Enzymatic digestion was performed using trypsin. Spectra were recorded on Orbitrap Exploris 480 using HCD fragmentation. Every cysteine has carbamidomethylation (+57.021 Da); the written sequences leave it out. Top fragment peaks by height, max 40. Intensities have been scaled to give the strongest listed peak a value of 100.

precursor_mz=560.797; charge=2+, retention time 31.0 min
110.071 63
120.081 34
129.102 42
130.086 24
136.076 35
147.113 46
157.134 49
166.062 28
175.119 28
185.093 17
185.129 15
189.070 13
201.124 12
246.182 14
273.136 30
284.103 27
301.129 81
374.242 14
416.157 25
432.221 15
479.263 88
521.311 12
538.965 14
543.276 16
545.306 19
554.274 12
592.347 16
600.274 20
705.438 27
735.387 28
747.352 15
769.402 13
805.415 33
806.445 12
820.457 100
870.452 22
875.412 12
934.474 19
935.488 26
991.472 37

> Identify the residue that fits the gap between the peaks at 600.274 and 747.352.
Gap: 147.078 | Match: phenylalanine (F) | Residue mass: 147.068

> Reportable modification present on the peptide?
Negative.

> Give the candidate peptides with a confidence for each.
- YHDLAFQVK (99%)

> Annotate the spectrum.
147.113 [y1], 246.182 [y2], 374.242 [y3], 521.311 [y4], 592.347 [y5], 705.438 [y6], 820.457 [y7], 479.263 [y8^2], 301.129 [b2], 416.157 [b3], 600.274 [b5], 747.352 [b6], 875.412 [b7], 129.102 [y1-H2O], 130.086 [y1-NH3], 273.136 [a2], 157.134 [internal-LA-CO], 185.129 [internal-LA], 110.071 [imm(H)], 120.081 [imm(F)], 136.076 [imm(Y)]

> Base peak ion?
m/z 820.457 is labelled y7, which refers to the last 7 residues (DLAFQVK), charge 1+.

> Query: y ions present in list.
y1, y2, y3, y4, y5, y6, y7 and y8.